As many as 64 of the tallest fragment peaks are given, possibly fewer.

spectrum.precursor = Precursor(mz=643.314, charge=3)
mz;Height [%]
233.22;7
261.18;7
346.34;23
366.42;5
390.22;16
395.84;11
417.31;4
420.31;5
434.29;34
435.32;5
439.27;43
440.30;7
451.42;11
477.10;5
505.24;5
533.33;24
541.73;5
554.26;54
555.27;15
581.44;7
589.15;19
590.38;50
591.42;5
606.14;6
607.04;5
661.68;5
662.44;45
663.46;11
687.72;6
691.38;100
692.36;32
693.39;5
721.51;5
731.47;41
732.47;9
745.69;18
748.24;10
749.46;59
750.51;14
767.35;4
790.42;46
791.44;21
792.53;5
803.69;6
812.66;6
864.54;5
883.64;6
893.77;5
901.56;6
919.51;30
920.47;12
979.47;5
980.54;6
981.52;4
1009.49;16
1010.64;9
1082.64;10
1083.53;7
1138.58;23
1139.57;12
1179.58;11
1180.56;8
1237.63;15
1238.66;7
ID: [iTRAQ8plex]-EVESPYEVHDYTR
Confidence in the match: 99%
Chemical formula: C78[13C]7H126N21[15N]O29
Calculated mass: 1926.9266 Da
Matched intensity: 84%
Backbone bonds with an ion: 10 of 12
Observed mass: 1926.920 Da
Residues the ladder does not order: Y11-R13
Assignments: 439.27 y3, 554.26 y4, 691.38 y5, 346.34 y5++, 790.42 y6, 395.84 y6++, 919.51 y7, 1082.64 y8, 541.73 y8++, 1179.58 y9, 590.38 y9++, 748.24 y12++, 434.29 b1, 533.33 b2, 662.44 b3, 749.46 b4, 1009.49 b6, 1138.58 b7, 1237.63 b8, 745.69 b10++, 451.42 y7-H2O++, 581.44 y9-H2O++, 731.47 b4-H2O, 435.32 b1 13C, 440.30 y3 13C, 555.27 y4 13C, 663.46 b3 13C, 692.36 y5 13C, 732.47 b4-H2O 13C, 750.51 b4 13C, 791.44 y6 13C, 920.47 y7 13C, 1010.64 b6 13C, 1083.53 y8 13C, 1139.57 b7 13C, 1180.56 y9 13C, 1238.66 b8 13C

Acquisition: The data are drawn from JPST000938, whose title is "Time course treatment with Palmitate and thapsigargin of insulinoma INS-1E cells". The specimen is from Rattus rattus. Sample conditions: material: INS-1E insulinoma cells; strain: INS-1E. enzyme=trypsin. Setup: LTQ Orbitrap Velos, CID. Fragment tolerance: 0.5 m/z.